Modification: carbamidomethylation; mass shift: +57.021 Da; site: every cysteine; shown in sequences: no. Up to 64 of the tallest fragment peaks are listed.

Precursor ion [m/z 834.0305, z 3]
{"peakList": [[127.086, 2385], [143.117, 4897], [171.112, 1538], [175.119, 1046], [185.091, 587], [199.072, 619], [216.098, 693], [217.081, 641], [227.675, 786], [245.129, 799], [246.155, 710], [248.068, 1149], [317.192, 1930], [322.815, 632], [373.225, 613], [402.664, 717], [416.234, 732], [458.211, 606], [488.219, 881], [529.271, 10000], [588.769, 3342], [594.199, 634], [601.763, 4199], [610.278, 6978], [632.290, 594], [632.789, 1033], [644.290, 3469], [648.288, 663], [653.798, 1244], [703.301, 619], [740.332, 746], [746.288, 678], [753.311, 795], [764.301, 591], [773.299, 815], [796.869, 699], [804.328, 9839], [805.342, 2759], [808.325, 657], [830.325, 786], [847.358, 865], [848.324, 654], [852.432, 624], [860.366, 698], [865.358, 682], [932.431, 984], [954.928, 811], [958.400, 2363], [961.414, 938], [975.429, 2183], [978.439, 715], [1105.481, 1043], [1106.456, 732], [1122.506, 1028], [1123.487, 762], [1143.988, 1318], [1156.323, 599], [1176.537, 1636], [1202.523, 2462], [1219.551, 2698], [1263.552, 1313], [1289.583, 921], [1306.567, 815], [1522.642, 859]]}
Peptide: GISCMNTTLSESPFK[+43.0058]CDPDAAR, probability 0.90
PTMs: carbamylation on K15
Formula: C101H162N30O38S3
Calculated mass: 2499.0828 Da
Precursor error: -5.3 ppm
Matched intensity: 73%
Backbone bonds with an ion: 14 of 21
Species: Homo sapiens
Neutral mass: 2499.070 Da
What each peak is: 529.271 y(5); 804.328 y(7); 610.278 y(10)²⁺; 143.117 a(2); 601.763 y(10)-NH3²⁺; 644.290 y(6); 1219.551 y(10); 1202.523 y(10)-NH3; 958.400 y(8)-NH3; 975.429 y(8); 317.192 y(3); 171.112 b(2); 1263.552 b(12)-H2O; 653.798 y(11)²⁺; 248.068 internal-SC; 175.119 y(1); 1105.481 y(9)-NH3; 1122.506 y(9); 961.414 b(9)-NH3; 1289.583 y(11)-NH3; 488.219 y(8)²⁺; 847.358 b(8)-H2O; 1522.642 y(13); 1306.567 y(11); 245.129 internal-PF; 753.311 y(13)-NH3²⁺; 402.664 y(7)²⁺; 978.439 b(9); 246.155 y(2); 216.098 internal-NT; 865.358 b(8); 746.288 b(7)-H2O; 848.324 b(8)-NH3; 217.081 internal-SE; 199.072 internal-SE-H2O; 764.301 b(7); 185.091 internal-SP

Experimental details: The origin of the sample is Homo sapiens. Sample conditions: material: colon biopsy tissue; clinical group: severe ulcerative colitis; treatment: none (no infliximab history). The proteins had been digested by trypsin. Instrument: Orbitrap Exploris 480, HCD.